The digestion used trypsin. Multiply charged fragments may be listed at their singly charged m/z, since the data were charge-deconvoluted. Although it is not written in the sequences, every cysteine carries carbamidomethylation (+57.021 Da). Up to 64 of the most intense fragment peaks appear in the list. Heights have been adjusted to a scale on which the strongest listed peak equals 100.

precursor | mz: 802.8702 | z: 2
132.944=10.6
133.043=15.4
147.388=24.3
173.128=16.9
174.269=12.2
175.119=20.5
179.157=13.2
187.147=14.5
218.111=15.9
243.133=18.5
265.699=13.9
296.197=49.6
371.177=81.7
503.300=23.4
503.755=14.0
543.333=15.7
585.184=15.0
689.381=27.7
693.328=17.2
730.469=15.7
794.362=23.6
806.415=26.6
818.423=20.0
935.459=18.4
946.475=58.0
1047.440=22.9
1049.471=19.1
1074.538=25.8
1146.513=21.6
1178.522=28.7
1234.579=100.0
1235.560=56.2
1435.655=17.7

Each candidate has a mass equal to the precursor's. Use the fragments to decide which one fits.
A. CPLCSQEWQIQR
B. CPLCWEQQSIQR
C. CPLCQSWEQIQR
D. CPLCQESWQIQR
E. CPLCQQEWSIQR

Option E. Matches among the b and y ions: 4 for A, 5 for B, 5 for C, 5 for D and 8 for E.

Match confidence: 99%
Fragment ions: {"175.119": "y1", "503.300": "y4", "689.381": "y5", "818.423": "y6", "946.475": "y7", "1074.538": "y8", "1234.579": "y9", "371.177": "b3", "133.043": "a1", "794.362": "prec-17^2"}